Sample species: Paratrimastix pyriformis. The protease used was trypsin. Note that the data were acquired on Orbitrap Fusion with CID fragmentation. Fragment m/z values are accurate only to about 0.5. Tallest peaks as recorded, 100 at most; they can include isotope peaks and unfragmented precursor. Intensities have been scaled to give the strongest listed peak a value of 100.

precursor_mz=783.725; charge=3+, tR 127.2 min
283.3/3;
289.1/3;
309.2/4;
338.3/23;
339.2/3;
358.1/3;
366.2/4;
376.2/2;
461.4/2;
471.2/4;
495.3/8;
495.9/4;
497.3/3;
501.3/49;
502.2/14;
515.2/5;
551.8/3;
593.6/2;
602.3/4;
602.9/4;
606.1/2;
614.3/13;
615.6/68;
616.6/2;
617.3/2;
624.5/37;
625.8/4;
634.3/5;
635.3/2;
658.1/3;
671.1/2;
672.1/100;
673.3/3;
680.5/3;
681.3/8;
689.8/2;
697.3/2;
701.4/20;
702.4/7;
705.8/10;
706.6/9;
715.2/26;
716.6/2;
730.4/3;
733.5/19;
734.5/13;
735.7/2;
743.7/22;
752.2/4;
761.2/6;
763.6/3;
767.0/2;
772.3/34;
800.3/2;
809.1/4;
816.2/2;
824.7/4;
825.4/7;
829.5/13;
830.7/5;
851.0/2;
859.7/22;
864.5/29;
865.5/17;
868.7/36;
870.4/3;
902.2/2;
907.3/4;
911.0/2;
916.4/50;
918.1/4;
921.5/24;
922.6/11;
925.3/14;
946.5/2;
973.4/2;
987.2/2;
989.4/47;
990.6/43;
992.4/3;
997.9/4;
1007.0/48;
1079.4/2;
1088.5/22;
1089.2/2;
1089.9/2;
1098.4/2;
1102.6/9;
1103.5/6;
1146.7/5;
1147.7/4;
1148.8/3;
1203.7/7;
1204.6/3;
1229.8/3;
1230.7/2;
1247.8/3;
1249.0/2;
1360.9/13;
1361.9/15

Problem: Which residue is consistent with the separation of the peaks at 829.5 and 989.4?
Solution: For a gap of 159.9, the match is cysteine (C) with carbamidomethylation, with residue mass 160.0.

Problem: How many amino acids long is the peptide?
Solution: The peptide has 17 residues.

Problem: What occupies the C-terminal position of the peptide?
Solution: Arginine (R)

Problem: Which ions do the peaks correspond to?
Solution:
338.3 → y2
501.3 → y3
614.3 → y4
701.4 → y5
829.5 → y6
989.4 → y7
495.3 → y7^2
1102.6 → y8
551.8 → y8^2
1203.7 → y9
602.3 → y9^2
715.2 → y11^2
743.7 → y12^2
809.1 → y13^2
634.3 → b3
733.5 → b4
864.5 → b5
921.5 → b6
1146.7 → b8
624.5 → b9^2
868.7 → b13^2
925.3 → b14^2
1007.0 → b15^2
1088.5 → b16^2
615.6 → b9-H2O^2
672.1 → b10-H2O^2
859.7 → b13-H2O^2
502.2 → y3 iso1
635.3 → b3 iso1
702.4 → y5 iso1
865.5 → b5 iso1
922.6 → b6 iso1
1103.5 → y8 iso1
1147.7 → b8 iso1
1204.6 → y9 iso1

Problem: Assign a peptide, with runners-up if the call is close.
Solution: (tmt)-FQEVMGPQTIC(cam)QSLYYR
Probability: 99%